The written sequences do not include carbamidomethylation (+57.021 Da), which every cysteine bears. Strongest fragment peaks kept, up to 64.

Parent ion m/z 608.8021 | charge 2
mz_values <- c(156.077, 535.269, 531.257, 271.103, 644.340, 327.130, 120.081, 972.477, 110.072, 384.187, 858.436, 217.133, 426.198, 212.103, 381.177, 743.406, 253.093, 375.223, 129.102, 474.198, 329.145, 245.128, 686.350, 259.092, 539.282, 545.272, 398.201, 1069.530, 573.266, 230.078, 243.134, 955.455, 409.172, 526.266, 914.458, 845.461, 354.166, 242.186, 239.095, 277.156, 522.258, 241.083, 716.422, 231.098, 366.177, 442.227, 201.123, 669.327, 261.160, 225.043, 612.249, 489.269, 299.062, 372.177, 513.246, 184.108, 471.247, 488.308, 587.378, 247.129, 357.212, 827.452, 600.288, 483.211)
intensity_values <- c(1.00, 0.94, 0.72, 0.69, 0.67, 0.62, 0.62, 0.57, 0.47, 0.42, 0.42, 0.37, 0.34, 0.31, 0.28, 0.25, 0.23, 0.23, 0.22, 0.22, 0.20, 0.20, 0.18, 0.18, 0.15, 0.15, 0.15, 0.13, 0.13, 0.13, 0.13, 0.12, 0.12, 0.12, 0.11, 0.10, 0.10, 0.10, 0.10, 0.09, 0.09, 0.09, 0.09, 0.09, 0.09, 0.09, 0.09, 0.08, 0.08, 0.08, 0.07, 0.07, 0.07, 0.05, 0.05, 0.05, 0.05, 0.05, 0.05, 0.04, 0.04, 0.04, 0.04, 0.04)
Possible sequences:
#1 FPNDVLFLDH (99%)
Mods: none
Formula: C58H81N13O16
Calculated monoisotopic mass: 1215.5924 Da
Mass error: -2.3 ppm
Explained intensity: 79%
Bond coverage: 9 of 9
Species: Homo sapiens
Observed mass: 1215.590 Da
Assigned peaks: [(156.077, "y(1)"), (535.269, "y(9)++"), (531.257, "y(4)"), (271.103, "y(2)"), (644.340, "y(5)"), (327.130, "int(PND)"), (120.081, "F immonium"), (972.477, "y(8)"), (110.072, "H immonium"), (384.187, "y(3)"), (858.436, "y(7)"), (217.133, "a(2)"), (426.198, "int(PNDV)"), (212.103, "int(PN)"), (743.406, "y(6)"), (253.093, "y(2)-H2O"), (474.198, "b(4)"), (329.145, "int(NDV)"), (245.128, "b(2)"), (686.350, "b(6)"), (539.282, "int(PNDVL)"), (545.272, "a(5)"), (1069.530, "y(9)"), (573.266, "b(5)"), (230.078, "int(ND)"), (955.455, "y(8)-NH3"), (526.266, "y(9)-H2O++"), (366.177, "y(3)-H2O"), (442.227, "int(NDVL)"), (669.327, "b(6)-NH3"), (261.160, "int(LF)"), (489.269, "int(LFLD)"), (513.246, "y(4)-H2O"), (184.108, "int(PN-CO)"), (600.288, "precursor-NH3++")]

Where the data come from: This sample is of Homo sapiens origin. Tandem mass spectra were obtained by HCD.